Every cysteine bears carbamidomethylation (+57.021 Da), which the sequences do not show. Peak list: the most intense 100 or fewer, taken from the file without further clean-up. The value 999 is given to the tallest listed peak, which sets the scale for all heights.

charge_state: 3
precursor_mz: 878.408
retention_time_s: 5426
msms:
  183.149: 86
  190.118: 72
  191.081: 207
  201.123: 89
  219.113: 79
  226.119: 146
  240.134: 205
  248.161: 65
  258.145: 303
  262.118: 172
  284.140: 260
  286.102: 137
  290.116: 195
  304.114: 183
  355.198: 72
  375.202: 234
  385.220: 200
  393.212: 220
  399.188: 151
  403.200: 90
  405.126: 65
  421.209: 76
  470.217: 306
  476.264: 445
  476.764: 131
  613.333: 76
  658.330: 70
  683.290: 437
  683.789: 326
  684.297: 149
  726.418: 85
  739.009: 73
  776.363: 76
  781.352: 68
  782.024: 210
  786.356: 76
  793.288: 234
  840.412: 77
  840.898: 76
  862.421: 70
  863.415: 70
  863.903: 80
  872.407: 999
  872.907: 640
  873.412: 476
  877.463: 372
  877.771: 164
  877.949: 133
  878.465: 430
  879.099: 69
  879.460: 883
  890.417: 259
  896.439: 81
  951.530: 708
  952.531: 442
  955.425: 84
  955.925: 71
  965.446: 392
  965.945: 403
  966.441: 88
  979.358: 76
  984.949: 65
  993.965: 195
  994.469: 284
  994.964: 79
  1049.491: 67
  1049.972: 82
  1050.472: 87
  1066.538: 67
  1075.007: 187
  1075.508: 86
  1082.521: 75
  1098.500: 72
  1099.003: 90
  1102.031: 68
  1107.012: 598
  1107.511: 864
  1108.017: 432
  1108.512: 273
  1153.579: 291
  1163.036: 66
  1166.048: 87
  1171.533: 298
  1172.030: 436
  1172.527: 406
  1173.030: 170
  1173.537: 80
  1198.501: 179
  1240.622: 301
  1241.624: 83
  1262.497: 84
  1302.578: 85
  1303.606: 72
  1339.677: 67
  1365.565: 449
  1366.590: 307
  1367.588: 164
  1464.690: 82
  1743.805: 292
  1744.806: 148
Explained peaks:
m/z 226.119: int(PQ)
m/z 240.134: b3-18
m/z 248.161: y2
m/z 258.145: b3
m/z 284.140: int(PW)
m/z 355.198: y6-17(2+)
m/z 385.220: y3
m/z 393.212: a4
m/z 403.200: b4-18
m/z 405.126: int(PCM[+15.9949])
m/z 421.209: b4
m/z 470.217: int(PWW)
m/z 476.264: y8(2+)
m/z 476.764: y8(2+) M+1
m/z 613.333: y5
m/z 726.418: y6
m/z 840.412: y15-64(2+)
m/z 862.421: a7
m/z 863.415: y15-18(2+)
m/z 863.903: y15-17(2+)
m/z 872.407: y15(2+)
m/z 872.907: y15(2+) M+1
m/z 873.412: y15(2+) M+2
m/z 890.417: b7
m/z 951.530: y8
m/z 952.531: y8 M+1
m/z 965.446: y16(2+)
m/z 965.945: y16(2+) M+1
m/z 966.441: y16(2+) M+2
m/z 1049.491: y17-18(2+)
m/z 1049.972: y17-17(2+)
m/z 1050.472: y17-17(2+) M+1
m/z 1066.538: y9
m/z 1075.007: y18-64(2+)
m/z 1075.508: y18-64(2+) M+1
m/z 1107.012: y18(2+)
m/z 1107.511: y18(2+) M+1
m/z 1108.017: y18(2+) M+2
m/z 1108.512: y18(2+) M+3
m/z 1153.579: y10
m/z 1240.622: y11
m/z 1241.624: y11 M+1
m/z 1339.677: y12
m/z 1743.805: y15
m/z 1744.806: y15 M+1
Call: VGTYPWWPCM[+15.9949]VSSDPQLEVHTK - 0.99
PTMs: oxidation on M10
Matched intensity: 54%
Backbone bonds with an ion: 13 of 21
Source protein: Histone-lysine N-methyltransferase NSD3 (NSD3, Q9BZ95)
Position in protein: 278-299
Organism: Homo sapiens

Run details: This sample is of Homo sapiens origin. Digest: trypsin. Fragmented using HCD.